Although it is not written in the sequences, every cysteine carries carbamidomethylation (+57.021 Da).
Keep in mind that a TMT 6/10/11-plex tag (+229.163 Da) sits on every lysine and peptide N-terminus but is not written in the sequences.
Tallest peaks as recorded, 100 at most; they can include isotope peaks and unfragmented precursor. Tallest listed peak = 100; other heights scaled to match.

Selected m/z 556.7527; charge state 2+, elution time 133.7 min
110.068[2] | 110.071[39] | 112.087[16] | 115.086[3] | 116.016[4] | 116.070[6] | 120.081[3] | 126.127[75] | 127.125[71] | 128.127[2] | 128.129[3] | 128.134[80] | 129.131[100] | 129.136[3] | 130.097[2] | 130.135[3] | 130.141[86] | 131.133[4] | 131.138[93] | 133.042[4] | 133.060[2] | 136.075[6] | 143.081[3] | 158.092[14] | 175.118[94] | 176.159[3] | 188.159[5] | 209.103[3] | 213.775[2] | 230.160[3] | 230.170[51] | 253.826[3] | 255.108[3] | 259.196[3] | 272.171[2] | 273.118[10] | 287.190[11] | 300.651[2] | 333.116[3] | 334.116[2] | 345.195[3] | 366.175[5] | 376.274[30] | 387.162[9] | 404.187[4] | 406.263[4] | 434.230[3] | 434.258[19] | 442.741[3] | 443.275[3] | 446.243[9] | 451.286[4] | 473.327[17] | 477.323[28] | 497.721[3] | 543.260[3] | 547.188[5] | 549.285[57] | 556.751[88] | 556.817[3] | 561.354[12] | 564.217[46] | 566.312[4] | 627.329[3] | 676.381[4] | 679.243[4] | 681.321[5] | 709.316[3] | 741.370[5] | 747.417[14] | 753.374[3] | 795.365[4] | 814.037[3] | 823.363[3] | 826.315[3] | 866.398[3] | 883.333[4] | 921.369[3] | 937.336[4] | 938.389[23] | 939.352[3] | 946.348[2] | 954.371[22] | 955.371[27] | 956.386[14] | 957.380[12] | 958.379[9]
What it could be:
1. GFDCNDR	high
PTMs: only the fixed ones
Calculated mass: 1111.4919 Da
Explained intensity: 73%
Bonds covered: 6 of 6
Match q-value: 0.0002
Protein: MYND-type domain-containing protein (CHLRE_17g729550v5, A0A2K3CQV2)
Location: 154-160
Residues whose order the peaks leave open: none
Assignments: 175.118 y1+; 404.187 y3+; 564.217 y4+; 679.243 y5+; 826.315 y6+; 287.190 b1+; 434.258 b2+; 549.285 b3+; 709.316 b4+; 823.363 b5+; 938.389 b6+; 158.092 y1-NH3+; 273.118 y2-NH3+; 387.162 y3-NH3+; 547.188 y4-NH3+; 259.196 a1+; 406.263 a2+; 681.321 a4+; 795.365 a5+; 556.751 precursor++; 112.087 imm(R-NH3); 120.081 imm(F); 133.042 imm(C(cam)); 230.170 tag ion; 126.127 reporter; 127.125 reporter; 128.127 reporter; 128.129 reporter; 128.134 reporter; 129.131 reporter; 129.136 reporter; 130.135 reporter; 130.141 reporter; 131.133 reporter; 131.138 reporter

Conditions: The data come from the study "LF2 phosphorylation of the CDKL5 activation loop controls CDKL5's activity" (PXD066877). This sample is of Chlamydomonas reinhardtii origin. Sample details: method: TMT 6-plex, Q Exactive Plus. Digestion: trypsin. The fragmentation method was HCD.